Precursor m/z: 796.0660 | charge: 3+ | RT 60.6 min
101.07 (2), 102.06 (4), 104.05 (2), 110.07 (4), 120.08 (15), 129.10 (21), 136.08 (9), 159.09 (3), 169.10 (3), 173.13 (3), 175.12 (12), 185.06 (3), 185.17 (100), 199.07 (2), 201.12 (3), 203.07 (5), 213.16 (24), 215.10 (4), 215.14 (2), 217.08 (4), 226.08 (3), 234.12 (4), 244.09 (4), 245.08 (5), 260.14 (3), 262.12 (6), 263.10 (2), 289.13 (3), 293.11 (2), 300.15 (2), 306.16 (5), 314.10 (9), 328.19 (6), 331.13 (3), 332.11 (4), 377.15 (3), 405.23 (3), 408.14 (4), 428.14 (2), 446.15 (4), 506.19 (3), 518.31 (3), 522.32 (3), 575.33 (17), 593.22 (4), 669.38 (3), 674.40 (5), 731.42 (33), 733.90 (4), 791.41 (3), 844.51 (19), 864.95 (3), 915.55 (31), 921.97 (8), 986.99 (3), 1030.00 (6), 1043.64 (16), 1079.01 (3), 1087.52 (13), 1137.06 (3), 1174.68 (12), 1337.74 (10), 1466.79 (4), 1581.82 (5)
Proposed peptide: LVDSENFDEYMKALGVGLVMR
P(correct): 0.99
Precursor error: +2.2 ppm | Bond coverage: 19 of 20 | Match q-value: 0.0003 | Stretches of unproven order: S4-E5
Ion assignments:
a2+	185.17
y7+	731.42
y9+	915.55
b2+	213.16
y8+	844.51
y5+	575.33
y10+	1043.64
imm. F	120.08
y19++	1087.52
y11+	1174.68
y1+	175.12
y12+	1337.74
imm. Y	136.08
internal DSE-H2O	314.10
y16++	921.97
y18++	1030.00
b3+	328.19
internal NF	262.12
y2+	306.16
y6+	674.40
internal DS	203.07
y14+	1581.82
internal DE	245.08
internal NF-CO	234.12
imm. E	102.06
internal SE	217.08
y13+	1466.79
internal DSEN	446.15
internal EN	244.09
internal VD	215.10
internal DEY	408.14
internal DSE	332.11
y13++	733.90
internal MK	260.14
y10++	522.32
y15++	864.95
y14++	791.41
internal SEN	331.13
internal EN-H2O	226.08
y19-NH3++	1079.01
y2-NH3+	289.13
internal NFD	377.15
y12++	669.38
internal DS-H2O	185.06
y20++	1137.06
y3+	405.23
internal ENFD	506.19
y4+	518.31
internal SE-H2O	199.07
internal FD	263.10
internal EY	293.11
imm. M	104.05

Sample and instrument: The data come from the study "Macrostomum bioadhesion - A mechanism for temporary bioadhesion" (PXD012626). Species: Macrostomum lignano. Sample details: strain: DV1. Peptides were produced with trypsin as the protease. Fragmentation by HCD; spectra measured on Q Exactive.